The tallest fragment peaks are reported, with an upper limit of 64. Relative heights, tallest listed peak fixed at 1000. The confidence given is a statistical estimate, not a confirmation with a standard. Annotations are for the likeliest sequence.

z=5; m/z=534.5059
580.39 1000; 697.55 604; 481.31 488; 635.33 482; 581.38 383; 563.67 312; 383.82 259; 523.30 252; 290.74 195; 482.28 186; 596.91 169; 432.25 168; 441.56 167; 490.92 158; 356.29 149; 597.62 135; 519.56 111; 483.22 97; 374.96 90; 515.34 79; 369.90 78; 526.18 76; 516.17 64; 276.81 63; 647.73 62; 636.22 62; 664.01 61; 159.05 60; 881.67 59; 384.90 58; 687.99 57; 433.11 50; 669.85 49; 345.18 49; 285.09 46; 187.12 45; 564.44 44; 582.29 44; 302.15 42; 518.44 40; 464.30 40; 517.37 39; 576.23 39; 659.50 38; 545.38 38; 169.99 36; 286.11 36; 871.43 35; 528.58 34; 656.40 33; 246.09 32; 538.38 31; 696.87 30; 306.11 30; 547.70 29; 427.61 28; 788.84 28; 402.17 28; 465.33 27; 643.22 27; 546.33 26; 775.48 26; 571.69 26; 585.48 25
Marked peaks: 159.05: immonium W | 285.09: b2 | 290.74: b5++ | 356.29: y6++ | 374.96: b6-H2O++ | 383.82: b6++ | 402.17: y3 | 441.56: b7++ | 464.30: b4-NH3 | 481.31: b4 | 482.28: b4 iso1 | 490.92: b8++ | 515.34: y4 | 563.67: y14+++ | 580.39: b5 | 581.38: b5 iso1 | 596.91: y15+++ | 635.33: y16+++ | 659.50: y11++ | 697.55: y17+++
Candidates, best first:
#1 QRPVVWDVLEEVIKEHPVLLNR (0.99)
Modifications: none
Mass error: +2.6 ppm
Share of listed intensity explained: 67%
Organism: Cutibacterium granulosum
Precursor neutral mass: 2667.493 Da

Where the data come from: Taxon: Cutibacterium granulosum DSM 20700. Protease used: trypsin. Fragmentation: CID; instrument: Orbitrap Fusion Lumos. Fragment m/z values are accurate only to about 0.5.